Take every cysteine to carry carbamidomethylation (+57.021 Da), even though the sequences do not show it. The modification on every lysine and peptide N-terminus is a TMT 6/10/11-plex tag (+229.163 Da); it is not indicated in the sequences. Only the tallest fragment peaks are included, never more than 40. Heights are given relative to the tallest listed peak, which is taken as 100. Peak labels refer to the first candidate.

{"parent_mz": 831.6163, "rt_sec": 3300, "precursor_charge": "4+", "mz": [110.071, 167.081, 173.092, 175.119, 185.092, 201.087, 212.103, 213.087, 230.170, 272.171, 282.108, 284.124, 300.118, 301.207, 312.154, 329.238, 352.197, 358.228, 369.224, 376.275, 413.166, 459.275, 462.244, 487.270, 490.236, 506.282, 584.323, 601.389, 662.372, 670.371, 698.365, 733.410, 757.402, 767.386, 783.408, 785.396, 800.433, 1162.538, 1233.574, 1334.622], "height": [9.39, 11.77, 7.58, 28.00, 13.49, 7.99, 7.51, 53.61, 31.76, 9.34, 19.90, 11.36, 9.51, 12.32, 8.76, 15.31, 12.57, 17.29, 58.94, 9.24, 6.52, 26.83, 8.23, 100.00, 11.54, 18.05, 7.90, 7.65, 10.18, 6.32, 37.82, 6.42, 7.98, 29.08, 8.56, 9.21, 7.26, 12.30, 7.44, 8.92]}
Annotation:
175.119 → y1 +R
272.171 → y2 +P
369.224 → y3 +P
506.282 → y4 +H
662.372 → y6 +GV
733.410 → y7 +A
1162.538 → y11
1233.574 → y12 +A
1334.622 → y13 +T
301.207 → b1 +A
358.228 → b2 +G
487.270 → b3 +E
584.323 → b4 +P
698.365 → b5 +N
785.396 → b6 +S
352.197 → y3-NH3
767.386 → b6-H2O
459.275 → a3
670.371 → a5
757.402 → a6
167.081 → int(SP-H2O)
173.092 → int(TA)
185.092 → int(SP)
201.087 → int(AE)
212.103 → int(PN)
213.087 → int(PD)
282.108 → int(SPD-H2O)
284.124 → int(GEP)
300.118 → int(SPD)
312.154 → int(PDV)
413.166 → int(PDAE)
462.244 → int(PAGVH)
110.071 → imm. H
230.170 → whole tag
Likeliest peptide: AGEPNSPDAEEANS(ph)PDVTAGCDPAGVHPPR [0.50] / AGEPNS(ph)PDAEEANSPDVTAGCDPAGVHPPR [0.45]
Positional isomers that this scan does not fully resolve.
Source protein: RNA cytosine C(5)-methyltransferase NSUN2 (NSUN2, Q08J23)
Location: 738-767
Organism: Homo sapiens

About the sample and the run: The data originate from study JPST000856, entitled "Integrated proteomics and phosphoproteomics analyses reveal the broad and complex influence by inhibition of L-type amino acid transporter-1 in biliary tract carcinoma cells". The analysed material came from Homo sapiens. The protease used was trypsin. Acquisition instrument: Q Exactive.